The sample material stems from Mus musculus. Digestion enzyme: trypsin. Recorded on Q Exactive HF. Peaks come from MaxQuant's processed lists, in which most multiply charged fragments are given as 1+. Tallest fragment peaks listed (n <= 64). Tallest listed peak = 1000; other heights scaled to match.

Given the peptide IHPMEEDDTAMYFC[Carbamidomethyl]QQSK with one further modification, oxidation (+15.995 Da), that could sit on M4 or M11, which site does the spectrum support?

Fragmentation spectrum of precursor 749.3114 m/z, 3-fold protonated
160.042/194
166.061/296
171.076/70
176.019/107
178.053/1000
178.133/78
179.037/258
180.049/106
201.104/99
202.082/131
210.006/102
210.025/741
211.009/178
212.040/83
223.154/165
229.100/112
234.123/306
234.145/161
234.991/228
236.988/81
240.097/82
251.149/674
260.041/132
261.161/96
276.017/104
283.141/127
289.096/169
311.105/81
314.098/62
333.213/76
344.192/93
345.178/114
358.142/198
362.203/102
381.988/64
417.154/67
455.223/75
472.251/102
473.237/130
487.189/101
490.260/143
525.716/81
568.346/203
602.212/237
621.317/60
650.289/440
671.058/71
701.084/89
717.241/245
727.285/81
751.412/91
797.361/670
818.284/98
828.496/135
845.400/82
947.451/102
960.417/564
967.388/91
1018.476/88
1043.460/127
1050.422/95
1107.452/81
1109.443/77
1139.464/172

The answer is M11, corresponding to IHPMEEDDTAM[Oxidation]YFC[Carbamidomethyl]QQSK. M11 fits b8 at 967.388, y8 at 1107.452 and b10 at 1139.464; the alternative, M4, fails to.

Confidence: secure, 99%
Peak labels:
mz,ion
234.145,y2
362.203,y3
490.260,y4
650.289,y5
797.361,y6
960.417,y7
1107.452,y8
251.149,b2
967.388,b8
1139.464,b10
1050.422,b17^2
344.192,y3-H2O
345.178,y3-NH3
472.251,y4-H2O
473.237,y4-NH3
1043.460,y8-CH4SO
525.716,b9-H2O^2
223.154,a2
358.142,int(PME)
417.154,int(C[Carbamidomethyl]QQ)
602.212,int(PMEED)
717.241,int(PMEEDD)